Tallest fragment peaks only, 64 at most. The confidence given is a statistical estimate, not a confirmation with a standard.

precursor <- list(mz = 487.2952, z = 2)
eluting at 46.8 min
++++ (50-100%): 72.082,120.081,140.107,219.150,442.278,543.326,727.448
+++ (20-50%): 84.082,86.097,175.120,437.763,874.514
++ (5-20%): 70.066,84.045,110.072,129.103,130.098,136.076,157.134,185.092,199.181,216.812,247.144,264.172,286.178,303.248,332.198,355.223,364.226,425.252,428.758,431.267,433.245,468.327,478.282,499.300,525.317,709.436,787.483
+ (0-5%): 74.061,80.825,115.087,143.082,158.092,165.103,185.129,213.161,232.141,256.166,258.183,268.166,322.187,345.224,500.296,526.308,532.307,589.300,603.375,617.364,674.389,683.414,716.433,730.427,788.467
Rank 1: VFK(prop)TPGLR
Assignment confidence: strong
Modifications: propionylation on K3 | Bond coverage: 6 of 7 | Source protein: Borealin (CDCA8, Q53HL2) | Location: 196-203 | Taxon: Homo sapiens | Observed mass: 972.576 Da
Peak labels:
* 727.448 = y6+
* 543.326 = y5+
* 442.278 = y4+
* 120.081 = F immonium
* 219.150 = a2+
* 72.082 = V immonium
* 86.097 = L/I immonium
* 175.120 = y1+
* 874.514 = y7+
* 437.763 = y7++
* 431.267 = b3+
* 332.198 = internal-FK(prop)
* 247.144 = b2+
* 70.066 = P immonium
* 428.758 = y7-H2O++
* 425.252 = y4-NH3+
* 286.178 = internal-K(prop)T
* 433.245 = internal-FK(prop)T
* 709.436 = y6-H2O+
* 364.226 = y6++
* 525.317 = y5-H2O+
* 355.223 = y6-H2O++
* 345.224 = y3+
* 258.183 = internal-K(prop)T-CO
* 74.061 = T immonium
* 158.092 = y1-NH3+
* 526.308 = y5-NH3+
* 532.307 = b4+
* 268.166 = internal-PGL

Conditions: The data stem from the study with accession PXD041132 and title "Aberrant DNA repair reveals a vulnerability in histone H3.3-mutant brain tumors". Biological source: Homo sapiens. Sample details: strain: U2OS; material: cells (histone gel bands from total extract). Proteins were proteolysed with trypsin. Instrument used: Q Exactive HF. Fragmentation used: HCD.